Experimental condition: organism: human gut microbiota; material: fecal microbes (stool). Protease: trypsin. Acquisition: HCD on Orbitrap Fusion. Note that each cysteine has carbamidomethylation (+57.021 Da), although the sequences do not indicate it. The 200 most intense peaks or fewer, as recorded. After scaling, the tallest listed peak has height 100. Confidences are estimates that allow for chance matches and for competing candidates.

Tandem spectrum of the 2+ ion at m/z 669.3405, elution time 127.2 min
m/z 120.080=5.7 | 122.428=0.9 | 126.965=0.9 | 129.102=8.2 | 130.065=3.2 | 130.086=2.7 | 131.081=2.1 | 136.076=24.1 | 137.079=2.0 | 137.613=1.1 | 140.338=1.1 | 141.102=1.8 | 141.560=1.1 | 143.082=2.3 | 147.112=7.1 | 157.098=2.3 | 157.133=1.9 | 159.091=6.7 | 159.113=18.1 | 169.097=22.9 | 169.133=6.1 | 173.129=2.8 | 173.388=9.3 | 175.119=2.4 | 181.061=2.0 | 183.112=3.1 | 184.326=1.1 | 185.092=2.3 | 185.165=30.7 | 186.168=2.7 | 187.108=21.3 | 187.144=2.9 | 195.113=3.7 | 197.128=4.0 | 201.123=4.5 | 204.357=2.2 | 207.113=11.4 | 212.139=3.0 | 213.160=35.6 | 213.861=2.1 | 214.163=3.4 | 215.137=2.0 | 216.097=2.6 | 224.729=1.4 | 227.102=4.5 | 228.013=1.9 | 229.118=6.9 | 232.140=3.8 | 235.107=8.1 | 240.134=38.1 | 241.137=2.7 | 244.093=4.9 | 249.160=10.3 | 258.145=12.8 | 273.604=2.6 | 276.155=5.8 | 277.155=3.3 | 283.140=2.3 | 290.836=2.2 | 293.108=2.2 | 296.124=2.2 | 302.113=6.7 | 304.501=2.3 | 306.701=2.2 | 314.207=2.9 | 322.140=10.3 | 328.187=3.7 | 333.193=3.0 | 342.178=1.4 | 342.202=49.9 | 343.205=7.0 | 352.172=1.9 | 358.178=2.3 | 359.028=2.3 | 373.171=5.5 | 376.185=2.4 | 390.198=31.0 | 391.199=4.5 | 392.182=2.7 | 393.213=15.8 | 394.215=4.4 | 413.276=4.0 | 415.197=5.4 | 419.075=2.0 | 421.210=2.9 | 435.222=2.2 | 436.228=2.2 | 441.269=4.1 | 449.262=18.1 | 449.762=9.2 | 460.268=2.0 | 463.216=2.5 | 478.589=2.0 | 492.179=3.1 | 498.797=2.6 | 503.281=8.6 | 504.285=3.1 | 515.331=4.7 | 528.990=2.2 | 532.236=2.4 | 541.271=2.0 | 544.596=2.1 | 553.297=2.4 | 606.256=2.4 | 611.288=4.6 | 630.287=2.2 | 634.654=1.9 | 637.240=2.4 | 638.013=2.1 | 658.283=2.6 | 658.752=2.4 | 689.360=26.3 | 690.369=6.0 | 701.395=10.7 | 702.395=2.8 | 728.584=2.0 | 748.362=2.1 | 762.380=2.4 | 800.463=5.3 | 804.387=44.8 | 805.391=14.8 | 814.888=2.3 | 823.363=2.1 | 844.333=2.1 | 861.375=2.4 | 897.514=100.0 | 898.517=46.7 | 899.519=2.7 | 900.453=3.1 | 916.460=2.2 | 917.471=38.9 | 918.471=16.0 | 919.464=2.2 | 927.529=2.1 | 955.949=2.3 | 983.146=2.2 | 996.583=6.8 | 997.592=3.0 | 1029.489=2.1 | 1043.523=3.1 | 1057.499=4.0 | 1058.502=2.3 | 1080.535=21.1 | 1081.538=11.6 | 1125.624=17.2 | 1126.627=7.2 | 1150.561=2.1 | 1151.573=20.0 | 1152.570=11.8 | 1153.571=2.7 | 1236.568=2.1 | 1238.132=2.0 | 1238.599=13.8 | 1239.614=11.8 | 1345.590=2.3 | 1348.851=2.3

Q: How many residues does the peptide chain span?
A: 11 residues long.

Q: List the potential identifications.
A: VSAYIDWINEK
Match confidence: 0.99
Could also be: none in contention

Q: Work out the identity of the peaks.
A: 129.10 y1-H2O+ | 130.09 y1-NH3+ | 136.08 immonium Y | 137.08 immonium Y isotope | 147.11 y1+ | 159.09 immonium W | 159.11 a2+ | 169.10 b2-H2O+ | 187.11 b2+ | 201.12 int(ID-CO) | 207.11 int(AY-CO) | 216.10 int(NE-CO) | 229.12 int(ID) | 235.11 int(AY) | 240.13 b3-H2O+ | 241.14 b3-H2O+ isotope | 244.09 int(NE) | 249.16 int(YI-CO) | 258.15 b3+ | 276.16 y2+ | 277.16 int(YI) | 302.11 int(DW) | 322.14 int(SAY) | 373.17 y3-NH3+ | 390.20 y3+ | 391.20 y3+ isotope | 392.18 int(YID) | 393.21 a4+ | 394.22 a4+ isotope | 415.20 int(IDW) | 421.21 b4+ | 435.22 int(SAYI) | 463.22 int(AYID) | 503.28 y4+ | 504.29 y4+ isotope | 611.29 y10-NH3++ | 689.36 y5+ | 690.37 y5+ isotope | 804.39 y6+ | 805.39 y6+ isotope | 900.45 y7-NH3+ | 917.47 y7+ | 918.47 y7+ isotope | 1080.54 y8+ | 1081.54 y8+ isotope | 1151.57 y9+ | 1152.57 y9+ isotope | 1153.57 y9+ 2nd isotope | 1238.60 y10+

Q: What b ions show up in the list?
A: b2, b3 and b4.

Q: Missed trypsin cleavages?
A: The peptide contains none.